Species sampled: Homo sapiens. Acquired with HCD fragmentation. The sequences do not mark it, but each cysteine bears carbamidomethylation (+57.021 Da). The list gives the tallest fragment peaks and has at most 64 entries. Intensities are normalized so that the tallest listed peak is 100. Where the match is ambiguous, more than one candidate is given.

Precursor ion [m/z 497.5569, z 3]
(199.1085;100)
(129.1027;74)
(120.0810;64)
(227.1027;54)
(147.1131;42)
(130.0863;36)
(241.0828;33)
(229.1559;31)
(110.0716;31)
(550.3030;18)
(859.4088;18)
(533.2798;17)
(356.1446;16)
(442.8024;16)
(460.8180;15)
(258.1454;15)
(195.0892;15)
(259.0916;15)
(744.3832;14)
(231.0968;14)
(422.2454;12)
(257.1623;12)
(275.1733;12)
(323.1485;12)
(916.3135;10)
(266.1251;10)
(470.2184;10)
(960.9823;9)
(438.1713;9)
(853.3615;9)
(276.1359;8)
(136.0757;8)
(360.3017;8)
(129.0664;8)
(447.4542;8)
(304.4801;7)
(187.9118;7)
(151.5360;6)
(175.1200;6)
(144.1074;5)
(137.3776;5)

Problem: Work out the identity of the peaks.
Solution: [(110.0716, "immonium H"), (120.0810, "immonium F"), (129.1027, "y1-H2O"), (130.0863, "y1-NH3"), (147.1131, "y1"), (195.0892, "internal-GH"), (199.1085, "a2"), (227.1027, "b2"), (231.0968, "internal-EE-CO"), (241.0828, "internal-EE-H2O"), (257.1623, "y2-H2O"), (258.1454, "y2-NH3"), (259.0916, "internal-EE"), (266.1251, "internal-HQ"), (275.1733, "y2"), (276.1359, "internal-QF"), (323.1485, "internal-GHQ"), (356.1446, "b3"), (422.2454, "y3"), (470.2184, "internal-GHQF"), (533.2798, "y4-NH3"), (550.3030, "y4"), (744.3832, "y6"), (859.4088, "y7")]

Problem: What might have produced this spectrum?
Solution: PEEEFDGHQFQK (secure, 99%)

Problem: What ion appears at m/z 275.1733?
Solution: That's y2 at m/z 275.1733, in other words the last 2 residues (QK), charge 1+.